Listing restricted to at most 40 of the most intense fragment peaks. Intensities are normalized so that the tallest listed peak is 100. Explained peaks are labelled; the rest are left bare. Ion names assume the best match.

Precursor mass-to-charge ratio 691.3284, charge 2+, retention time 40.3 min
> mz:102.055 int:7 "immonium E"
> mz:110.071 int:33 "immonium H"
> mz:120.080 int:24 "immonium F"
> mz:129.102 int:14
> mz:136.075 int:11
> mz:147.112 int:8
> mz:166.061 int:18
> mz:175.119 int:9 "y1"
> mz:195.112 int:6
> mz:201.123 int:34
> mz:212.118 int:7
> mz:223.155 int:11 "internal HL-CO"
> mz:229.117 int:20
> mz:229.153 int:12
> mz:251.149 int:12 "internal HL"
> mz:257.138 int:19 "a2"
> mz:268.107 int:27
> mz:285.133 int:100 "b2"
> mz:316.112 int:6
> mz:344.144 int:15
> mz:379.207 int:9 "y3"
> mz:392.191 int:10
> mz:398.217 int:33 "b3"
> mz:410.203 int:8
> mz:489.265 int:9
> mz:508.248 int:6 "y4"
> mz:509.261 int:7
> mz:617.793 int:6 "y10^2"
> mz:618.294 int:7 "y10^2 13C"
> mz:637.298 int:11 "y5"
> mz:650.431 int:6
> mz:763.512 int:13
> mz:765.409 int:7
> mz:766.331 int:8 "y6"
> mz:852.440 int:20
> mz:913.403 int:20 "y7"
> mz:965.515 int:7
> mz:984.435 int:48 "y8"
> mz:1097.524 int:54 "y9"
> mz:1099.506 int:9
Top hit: FHLAFEEEFGR
Confidence: 99%
Other contenders: -
PTMs: none
Formula: C65H88N16O18
Calculated monoisotopic mass: 1380.6463 Da
Intensity explained: 60%
Bond coverage: 9 of 10
Source protein: Eukaryotic translation initiation factor 3 subunit I (EIF3I, Q13347)
Position in protein: 270-280
Species: Homo sapiens
Measured neutral mass: 1380.642 Da
Residues whose order the peaks leave open: F9-G10
Likely interfering peptide: VEDALSYLDQVK (2+, m/z 690.35): 147.112 y1, 229.117 b2, 344.144 b3, 489.265 y4, 765.409 y6, 852.440 y7

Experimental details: In terms of species, the sample is from Homo sapiens. Experimental condition: run type: fraction series; strain: MHCC97H; material: cells; health: hepatocellular carcinoma; method: Q Exactive, data-dependent LC-MS/MS. The method of fragmentation was HCD.